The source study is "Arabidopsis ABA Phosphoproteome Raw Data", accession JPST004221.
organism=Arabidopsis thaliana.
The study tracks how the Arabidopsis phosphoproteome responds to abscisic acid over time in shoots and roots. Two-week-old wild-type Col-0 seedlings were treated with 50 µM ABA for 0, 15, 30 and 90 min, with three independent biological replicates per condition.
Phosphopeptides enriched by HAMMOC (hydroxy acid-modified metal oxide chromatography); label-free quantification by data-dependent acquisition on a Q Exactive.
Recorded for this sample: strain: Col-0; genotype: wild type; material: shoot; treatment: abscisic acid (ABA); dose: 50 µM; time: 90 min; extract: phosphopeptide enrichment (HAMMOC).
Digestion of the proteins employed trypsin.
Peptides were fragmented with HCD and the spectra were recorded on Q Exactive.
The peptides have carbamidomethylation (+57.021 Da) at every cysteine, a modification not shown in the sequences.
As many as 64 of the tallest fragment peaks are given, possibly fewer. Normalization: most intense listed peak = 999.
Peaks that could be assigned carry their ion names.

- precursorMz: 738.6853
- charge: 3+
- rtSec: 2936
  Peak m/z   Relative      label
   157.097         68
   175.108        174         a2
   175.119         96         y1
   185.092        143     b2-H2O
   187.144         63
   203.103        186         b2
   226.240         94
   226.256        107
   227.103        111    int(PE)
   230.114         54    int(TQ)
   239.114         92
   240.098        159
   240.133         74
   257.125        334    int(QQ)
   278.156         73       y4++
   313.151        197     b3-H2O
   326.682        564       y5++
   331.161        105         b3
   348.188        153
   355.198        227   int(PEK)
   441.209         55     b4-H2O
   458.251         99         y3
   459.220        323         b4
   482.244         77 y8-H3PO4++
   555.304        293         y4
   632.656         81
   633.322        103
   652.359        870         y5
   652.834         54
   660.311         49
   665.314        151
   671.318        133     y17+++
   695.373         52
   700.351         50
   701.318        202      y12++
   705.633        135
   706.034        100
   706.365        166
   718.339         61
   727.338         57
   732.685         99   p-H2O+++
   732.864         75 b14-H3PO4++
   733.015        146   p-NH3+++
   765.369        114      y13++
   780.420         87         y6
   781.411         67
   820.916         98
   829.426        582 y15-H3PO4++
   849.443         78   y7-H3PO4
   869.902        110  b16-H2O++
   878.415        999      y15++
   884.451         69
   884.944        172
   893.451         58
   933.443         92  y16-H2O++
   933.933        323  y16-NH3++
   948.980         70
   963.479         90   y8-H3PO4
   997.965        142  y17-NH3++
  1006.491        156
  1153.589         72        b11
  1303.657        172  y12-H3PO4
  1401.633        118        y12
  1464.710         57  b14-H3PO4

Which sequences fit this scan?
TTQQPEKPGSVNS(+79.97)QPPPWR
Assignment confidence: 99%